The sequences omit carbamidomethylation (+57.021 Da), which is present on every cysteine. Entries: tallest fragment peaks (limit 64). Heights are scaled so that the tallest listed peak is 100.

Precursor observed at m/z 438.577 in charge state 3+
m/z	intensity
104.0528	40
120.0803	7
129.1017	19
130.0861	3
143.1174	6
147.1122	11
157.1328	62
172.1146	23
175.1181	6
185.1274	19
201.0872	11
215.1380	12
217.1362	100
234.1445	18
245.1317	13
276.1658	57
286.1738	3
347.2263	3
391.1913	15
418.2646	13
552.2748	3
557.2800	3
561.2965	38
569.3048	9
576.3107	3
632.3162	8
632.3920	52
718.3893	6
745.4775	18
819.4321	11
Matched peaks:
| m/z | ion |
|---|---|
| 175.1181 | y1 +R |
| 276.1658 | y2 +T |
| 391.1913 | y3 +D |
| 561.2965 | y5 +GI |
| 569.3048 | b6 |
| 552.2748 | b6-17 |
Candidate sequences:
* ANNVVAIAGIDTR: 0.90
PTMs: none | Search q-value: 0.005 | Species: Pseudomonas putida | Order not shown by the fragments: A1-A6, I7-A8, G9-I10
Further peaks fit a co-eluting peptide: MLTIALSK/2 at m/z 438.76, with y1 147.1122, y2 234.1445, b2 245.1317, y3 347.2263, y4 418.2646, y6 632.3920, y7 745.4775

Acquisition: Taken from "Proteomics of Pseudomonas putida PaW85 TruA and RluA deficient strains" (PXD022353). Source organism: Pseudomonas putida KT2440. The sample: strain: PaW85 (KT2440 isogenic); material: whole cells; genotype: wild type; medium: M9 glucose + casamino acids; time: mid-log phase. The proteins underwent trypsin digestion. MS instrument: LTQ Orbitrap XL.